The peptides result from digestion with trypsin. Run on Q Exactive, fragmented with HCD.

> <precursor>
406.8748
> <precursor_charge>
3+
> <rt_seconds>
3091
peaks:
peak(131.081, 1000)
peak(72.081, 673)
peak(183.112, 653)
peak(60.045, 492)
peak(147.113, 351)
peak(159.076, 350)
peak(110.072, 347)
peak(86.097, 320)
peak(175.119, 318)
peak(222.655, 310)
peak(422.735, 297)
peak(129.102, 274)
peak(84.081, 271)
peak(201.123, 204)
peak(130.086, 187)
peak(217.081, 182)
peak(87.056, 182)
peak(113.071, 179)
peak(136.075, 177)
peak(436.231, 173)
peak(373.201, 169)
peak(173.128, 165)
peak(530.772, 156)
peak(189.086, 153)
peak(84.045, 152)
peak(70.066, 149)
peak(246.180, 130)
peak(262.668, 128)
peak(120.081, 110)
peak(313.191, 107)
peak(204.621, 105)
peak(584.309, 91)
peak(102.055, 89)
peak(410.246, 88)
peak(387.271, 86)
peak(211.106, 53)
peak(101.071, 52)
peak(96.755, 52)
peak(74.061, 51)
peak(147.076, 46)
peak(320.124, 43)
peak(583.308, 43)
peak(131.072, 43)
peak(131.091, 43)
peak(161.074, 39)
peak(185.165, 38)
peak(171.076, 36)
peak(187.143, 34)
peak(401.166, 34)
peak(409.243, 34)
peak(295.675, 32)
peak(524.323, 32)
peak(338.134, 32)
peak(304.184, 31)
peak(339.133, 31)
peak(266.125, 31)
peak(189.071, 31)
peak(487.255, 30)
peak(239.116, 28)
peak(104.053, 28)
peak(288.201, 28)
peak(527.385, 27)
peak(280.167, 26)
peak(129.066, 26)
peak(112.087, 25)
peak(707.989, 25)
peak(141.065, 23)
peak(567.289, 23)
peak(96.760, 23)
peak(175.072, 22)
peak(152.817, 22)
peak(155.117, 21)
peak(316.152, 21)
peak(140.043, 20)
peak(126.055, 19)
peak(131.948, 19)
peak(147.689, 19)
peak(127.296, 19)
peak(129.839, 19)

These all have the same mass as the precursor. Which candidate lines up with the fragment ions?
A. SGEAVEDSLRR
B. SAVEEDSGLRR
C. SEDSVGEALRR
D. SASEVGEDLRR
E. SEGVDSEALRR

D; SASEVGEDLRR. Number of matched b and y ions: 2 for A, 4 for B, 3 for C, 8 for D and 3 for E.

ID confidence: 0.99
Assigned peaks: 175.119 [y1], 222.655 [y3++], 280.167 [y4++], 373.201 [y6++], 422.735 [y7++], 487.255 [y8++], 530.772 [y9++], 159.076 [b2], 141.065 [b2-H2O], 60.045 [a1], 131.081 [a2], 189.086 [SE-CO internal], 217.081 [SE internal], 316.152 [SEV internal], 401.166 [VGED internal], 72.081 [V immonium], 84.045 [E-H2O immonium], 86.097 [L/I immonium], 102.055 [E immonium], 112.087 [R-NH3 immonium]